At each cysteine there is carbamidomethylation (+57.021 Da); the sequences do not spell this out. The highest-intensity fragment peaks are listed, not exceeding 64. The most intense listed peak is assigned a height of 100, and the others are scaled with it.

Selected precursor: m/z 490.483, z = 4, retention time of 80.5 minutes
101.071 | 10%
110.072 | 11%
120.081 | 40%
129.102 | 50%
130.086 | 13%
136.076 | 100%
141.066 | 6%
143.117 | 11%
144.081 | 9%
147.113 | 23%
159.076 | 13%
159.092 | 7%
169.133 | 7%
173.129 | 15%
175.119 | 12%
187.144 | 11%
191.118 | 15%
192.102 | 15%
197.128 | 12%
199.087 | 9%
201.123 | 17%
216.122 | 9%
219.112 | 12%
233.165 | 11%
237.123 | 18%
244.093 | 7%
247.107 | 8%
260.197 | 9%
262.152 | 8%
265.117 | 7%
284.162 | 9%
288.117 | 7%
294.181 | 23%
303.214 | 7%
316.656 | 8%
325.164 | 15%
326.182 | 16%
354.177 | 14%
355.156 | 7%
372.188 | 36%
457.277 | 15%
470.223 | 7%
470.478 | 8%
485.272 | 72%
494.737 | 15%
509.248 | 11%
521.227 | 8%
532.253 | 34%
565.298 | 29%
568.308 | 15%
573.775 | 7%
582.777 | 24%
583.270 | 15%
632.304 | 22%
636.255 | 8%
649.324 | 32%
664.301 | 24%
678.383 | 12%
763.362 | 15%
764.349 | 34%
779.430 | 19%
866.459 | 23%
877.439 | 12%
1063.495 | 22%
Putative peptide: KGADIM[Oxidation]YTGT[Formyl]LDCWRK
Probability correct: 85%
Modified residues: oxidation on M6 and formylation on T10 | Molecular formula: C84H131N23O27S2 | Monoisotopic mass: 1957.9026 Da | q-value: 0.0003 | From protein: ADP/ATP translocase 1 (Slc25a4, P48962) | Position in protein: 245-260 | Precursor neutral mass: 1957.903 Da | Residues the ladder does not order: K1-D4, G9-T10, C13-W14
Assignments: 147.113 is y1, 303.214 is y2, 649.324 is y4, 325.164 is y4(2+), 764.349 is y5, 877.439 is y6, 1063.495 is y8, 532.253 is y8(2+), 582.777 is y9(2+), 664.301 is y10(2+), 372.188 is b4, 485.272 is b5, 632.304 is b6, 316.656 is b6(2+), 129.102 is y1-18, 130.086 is y1-17, 494.737 is y7-18(2+), 573.775 is y9-18(2+), 120.081 is b3-18(2+), 354.177 is b4-18, 568.308 is b6-64, 457.277 is a5, 141.066 is internal-TG-18, 159.076 is internal-TG, 237.123 is internal-YT-28, 244.093 is internal-GAD, 247.107 is internal-YT-18, 265.117 is internal-YT, 288.117 is internal-TGT[Formyl], 136.076 is imm. Y, 159.092 is imm. W

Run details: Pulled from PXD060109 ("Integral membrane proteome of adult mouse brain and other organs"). Sampled organism(s): Mus musculus. Experimental condition: genotype: wild type; material: heart; extract: integral membrane fraction (carbonate-extracted); time: adult. Cleaved with trypsin.